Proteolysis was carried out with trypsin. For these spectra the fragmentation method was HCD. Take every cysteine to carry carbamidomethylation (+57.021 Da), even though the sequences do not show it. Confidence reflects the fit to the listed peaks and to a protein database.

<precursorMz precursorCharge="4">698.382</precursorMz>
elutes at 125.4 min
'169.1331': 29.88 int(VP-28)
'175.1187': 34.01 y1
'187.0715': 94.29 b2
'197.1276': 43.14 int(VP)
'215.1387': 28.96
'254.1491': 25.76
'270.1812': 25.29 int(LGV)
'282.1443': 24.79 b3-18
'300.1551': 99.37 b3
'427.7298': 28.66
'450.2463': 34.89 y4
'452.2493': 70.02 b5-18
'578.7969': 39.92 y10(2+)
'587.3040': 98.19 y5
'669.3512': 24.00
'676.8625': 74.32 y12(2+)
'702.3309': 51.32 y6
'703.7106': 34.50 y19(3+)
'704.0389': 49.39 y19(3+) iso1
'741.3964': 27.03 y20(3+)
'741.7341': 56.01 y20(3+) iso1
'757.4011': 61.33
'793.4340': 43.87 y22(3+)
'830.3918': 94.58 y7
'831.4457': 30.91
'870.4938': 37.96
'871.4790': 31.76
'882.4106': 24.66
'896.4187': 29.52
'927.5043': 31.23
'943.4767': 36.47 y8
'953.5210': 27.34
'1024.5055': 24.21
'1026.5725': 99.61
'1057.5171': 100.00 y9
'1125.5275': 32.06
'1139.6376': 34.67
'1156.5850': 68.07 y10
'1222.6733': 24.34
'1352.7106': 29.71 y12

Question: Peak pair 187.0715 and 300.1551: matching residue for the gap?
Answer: That is a gap of 113.0836, so it matches leucine or isoleucine (L/I) (residue mass 113.0841).

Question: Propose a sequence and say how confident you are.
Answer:
  EGLLGVIPFRGEAVPVVNLQDHGFAR (99%)

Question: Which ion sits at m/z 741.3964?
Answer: m/z 741.3964 corresponds to y20(3+), i.e. the last 20 residues (IPFRGEAVPVVNLQDHGFAR), charge 3+.

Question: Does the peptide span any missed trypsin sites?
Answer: 1 altogether: after R10.

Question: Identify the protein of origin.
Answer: Chemotaxis protein (B9G79_15505, A0A1Z3NBM9, Bdellovibrio bacteriovorus), residues 157 to 182.

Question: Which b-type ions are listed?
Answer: b2 and b3.